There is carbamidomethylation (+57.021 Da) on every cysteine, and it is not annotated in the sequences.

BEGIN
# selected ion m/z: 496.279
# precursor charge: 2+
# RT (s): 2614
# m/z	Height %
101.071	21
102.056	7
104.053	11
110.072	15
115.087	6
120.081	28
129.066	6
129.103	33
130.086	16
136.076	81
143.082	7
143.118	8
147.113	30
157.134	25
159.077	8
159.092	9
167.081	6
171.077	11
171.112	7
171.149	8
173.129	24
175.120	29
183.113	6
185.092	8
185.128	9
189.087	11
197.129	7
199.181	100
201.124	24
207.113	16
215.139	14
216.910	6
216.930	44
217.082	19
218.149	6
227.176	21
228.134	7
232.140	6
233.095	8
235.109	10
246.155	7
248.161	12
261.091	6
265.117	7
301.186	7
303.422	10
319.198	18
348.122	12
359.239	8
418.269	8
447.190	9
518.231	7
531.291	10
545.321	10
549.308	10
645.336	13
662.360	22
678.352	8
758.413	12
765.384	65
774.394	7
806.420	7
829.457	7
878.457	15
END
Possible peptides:
1) LLSEMVATK	0.99
Modified residues: none; Intensity explained: 41%; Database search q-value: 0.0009; Stretches of unproven order: none
Peak annotations:
- 102.056: E immonium
- 104.053: M immonium
- 129.103: y1-H2O
- 130.086: y1-NH3
- 147.113: y1
- 199.181: a2
- 201.124: y4-NH3²⁺
- 227.176: b2
- 248.161: y2
- 301.186: y3-H2O
- 319.198: y3
- 348.122: SEM internal
- 418.269: y4
- 447.190: SEMV internal
- 531.291: y5-H2O
- 549.308: y5
- 678.352: y6
- 765.384: y7
- 878.457: y8

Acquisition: Proteolysis: trypsin. Spectra were acquired by HCD fragmentation.